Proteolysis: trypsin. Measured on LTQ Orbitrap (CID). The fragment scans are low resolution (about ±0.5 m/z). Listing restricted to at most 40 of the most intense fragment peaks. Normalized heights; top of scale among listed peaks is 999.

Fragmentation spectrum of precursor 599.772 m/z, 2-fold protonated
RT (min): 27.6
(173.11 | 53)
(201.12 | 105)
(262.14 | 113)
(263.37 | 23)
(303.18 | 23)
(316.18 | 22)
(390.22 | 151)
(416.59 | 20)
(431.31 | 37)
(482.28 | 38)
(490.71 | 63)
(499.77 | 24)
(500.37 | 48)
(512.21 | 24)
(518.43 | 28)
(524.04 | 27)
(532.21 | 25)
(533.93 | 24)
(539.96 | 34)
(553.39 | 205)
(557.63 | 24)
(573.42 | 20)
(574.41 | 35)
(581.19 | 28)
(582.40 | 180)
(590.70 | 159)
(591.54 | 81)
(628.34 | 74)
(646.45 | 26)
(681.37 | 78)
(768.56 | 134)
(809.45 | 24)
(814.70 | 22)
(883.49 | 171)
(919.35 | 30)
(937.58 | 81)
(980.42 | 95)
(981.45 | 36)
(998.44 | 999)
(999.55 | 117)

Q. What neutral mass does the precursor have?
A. In daltons, 1197.529, from (m/z − 1.00728) × 2.

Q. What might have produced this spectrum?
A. TVDDSQYQSR (confidence 99%)

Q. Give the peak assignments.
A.
ion	m/z
y8	998.44
y4	553.39
y7	883.49
p-H2O^2	590.70
y3	390.22
y6	768.56
y8 M+1	999.55
y2	262.14
b2	201.12
y8-H2O	980.42
b8	937.58
y5	681.37
b6-H2O	628.34
a2	173.11
b4	431.31
b8-H2O	919.35
b5	518.43
b6	646.45
y8^2	499.77
b7	809.45
b3	316.18